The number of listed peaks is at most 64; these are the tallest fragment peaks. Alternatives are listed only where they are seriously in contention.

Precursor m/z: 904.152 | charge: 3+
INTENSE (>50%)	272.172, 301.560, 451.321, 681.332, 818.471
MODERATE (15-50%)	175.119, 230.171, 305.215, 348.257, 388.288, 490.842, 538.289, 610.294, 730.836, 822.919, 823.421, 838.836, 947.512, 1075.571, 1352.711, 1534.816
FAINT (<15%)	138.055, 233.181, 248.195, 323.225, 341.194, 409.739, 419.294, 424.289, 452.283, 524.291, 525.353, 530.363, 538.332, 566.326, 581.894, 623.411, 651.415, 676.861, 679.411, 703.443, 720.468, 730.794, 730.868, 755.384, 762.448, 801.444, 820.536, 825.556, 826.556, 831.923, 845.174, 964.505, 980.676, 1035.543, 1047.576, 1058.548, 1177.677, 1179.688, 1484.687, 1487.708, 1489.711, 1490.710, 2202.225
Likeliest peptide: [TMTpro]-RLEDEQPPT[Phospho]LS[Phospho]PK[TMTpro]K[TMTpro]
Match probability: 0.99
Molecular formula: C95[13C]21H197N23[15N]6O39P2 | Monoisotopic mass: 2709.4325 Da | Share of listed intensity explained: 35% | Bonds covered: 6 of 13 | Organism: Mus musculus | Neutral mass: 2709.434 Da | Order not shown by the fragments: R1-E3, P7-S11, P12-K13
Assignments: cleaved tag (305.215); b4++ (409.739); y1 (451.321); y3++ (490.842); y4-H3PO4++ (525.353); b6++ (538.289); y5-H3PO4++ (581.894); b9-H3PO4++ (676.861); b3 (703.443); b4-NH3 (801.444); b4 (818.471); b5 (947.512); y3 (980.676); a6 (1047.576); b6-NH3 (1058.548); b6 (1075.571); b9-H3PO4 (1352.711)

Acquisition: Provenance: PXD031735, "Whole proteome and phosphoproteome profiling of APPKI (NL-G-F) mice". The analysed material came from Mus musculus. Sample details: material: brain. Proteolytic enzyme: trypsin. Instrument: Q Exactive HF; fragmentation: HCD.